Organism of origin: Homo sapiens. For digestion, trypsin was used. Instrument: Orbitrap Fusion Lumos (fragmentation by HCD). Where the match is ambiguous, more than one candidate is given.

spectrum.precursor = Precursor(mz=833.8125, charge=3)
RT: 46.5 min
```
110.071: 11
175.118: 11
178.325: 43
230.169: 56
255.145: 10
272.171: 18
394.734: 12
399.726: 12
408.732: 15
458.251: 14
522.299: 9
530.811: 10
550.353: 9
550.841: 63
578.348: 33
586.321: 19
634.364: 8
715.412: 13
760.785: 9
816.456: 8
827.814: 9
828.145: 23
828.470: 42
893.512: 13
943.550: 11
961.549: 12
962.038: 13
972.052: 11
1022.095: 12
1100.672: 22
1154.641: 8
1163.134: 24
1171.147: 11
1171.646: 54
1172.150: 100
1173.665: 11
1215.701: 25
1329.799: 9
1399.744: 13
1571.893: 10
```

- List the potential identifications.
  GYK(tmt)HTLNQIDSVK(tmt)VWPR
Certainty: 99%

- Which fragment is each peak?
  m/z 550.84: y7^2
m/z 230.17: cleaved tag
m/z 1171.65: b8
m/z 578.35: b3
m/z 1215.70: y8
m/z 828.15: precursor-17^3
m/z 1100.67: y7
m/z 586.32: b8^2
m/z 272.17: y2
m/z 408.73: b5^2
m/z 458.25: y3
m/z 715.41: b4
m/z 1399.74: b10
m/z 399.73: b5-18^2
m/z 961.55: y14^2
m/z 110.07: immonium H
m/z 972.05: b13^2
m/z 175.12: y1
m/z 255.15: y2-17
m/z 522.30: b7^2
m/z 827.81: precursor-18^3
m/z 550.35: a3
m/z 1154.64: b16-17^2
m/z 634.36: b9-17^2
m/z 816.46: b5

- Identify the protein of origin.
  Alpha-2-HS-glycoprotein (AHSG, P12763, Bos taurus), residues 55 to 71.

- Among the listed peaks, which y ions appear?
  y1, y2, y3, y7, y8 and y14.

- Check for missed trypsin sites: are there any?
  2 in total, after K3 and K13.

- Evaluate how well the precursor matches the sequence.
  Theoretical m/z 833.8127; mass error -0.3 ppm.